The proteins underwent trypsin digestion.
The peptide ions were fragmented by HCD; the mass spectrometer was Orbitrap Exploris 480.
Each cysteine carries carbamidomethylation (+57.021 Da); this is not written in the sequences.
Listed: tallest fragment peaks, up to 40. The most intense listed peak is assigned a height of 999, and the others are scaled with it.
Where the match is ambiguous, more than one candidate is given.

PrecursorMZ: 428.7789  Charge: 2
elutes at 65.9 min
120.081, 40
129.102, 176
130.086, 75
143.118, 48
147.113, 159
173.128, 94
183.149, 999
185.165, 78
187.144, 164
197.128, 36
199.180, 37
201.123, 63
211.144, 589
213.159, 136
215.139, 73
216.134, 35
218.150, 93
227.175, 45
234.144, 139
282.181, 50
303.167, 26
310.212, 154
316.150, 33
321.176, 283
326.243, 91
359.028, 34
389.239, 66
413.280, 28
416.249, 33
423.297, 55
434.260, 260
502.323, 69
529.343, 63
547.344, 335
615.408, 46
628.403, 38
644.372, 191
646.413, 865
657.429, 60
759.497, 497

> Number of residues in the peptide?
8 amino acid residues.

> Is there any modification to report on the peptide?
No, there is none to report.

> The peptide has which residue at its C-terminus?
K, lysine.

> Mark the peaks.
| m/z | ion |
|---|---|
| 147.113 | y1 |
| 234.144 | y2 |
| 321.176 | y3 |
| 434.260 | y4 |
| 547.344 | y5 |
| 646.413 | y6 |
| 759.497 | y7 |
| 211.144 | b2 |
| 310.212 | b3 |
| 423.297 | b4 |
| 129.102 | y1-H2O |
| 130.086 | y1-NH3 |
| 216.134 | y2-H2O |
| 303.167 | y3-H2O |
| 416.249 | y4-H2O |
| 628.403 | y6-H2O |
| 183.149 | a2 |
| 173.128 | int. LS-CO |
| 185.165 | int. LV-CO |
| 199.180 | int. IL-CO |
| 201.123 | int. LS |
| 213.159 | int. LV |
| 227.175 | int. IL |
| 326.243 | int. LVI |

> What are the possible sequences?
  PLVILSSK (98%)

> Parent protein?
Nickel and cobalt resistance protein CnrB (cnrB, A0A6N2R7R8, Bacteroides intestinalis), residues 143 to 150; it is shared, with other genes numbering 6.

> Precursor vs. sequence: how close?
The expected m/z is 428.7788, making the error +0.3 ppm.

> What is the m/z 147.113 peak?
The peak at m/z 147.113 is the ion y1, which here means the last residue (K), charge 1+.

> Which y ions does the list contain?
y1, y2, y3, y4, y5, y6 and y7.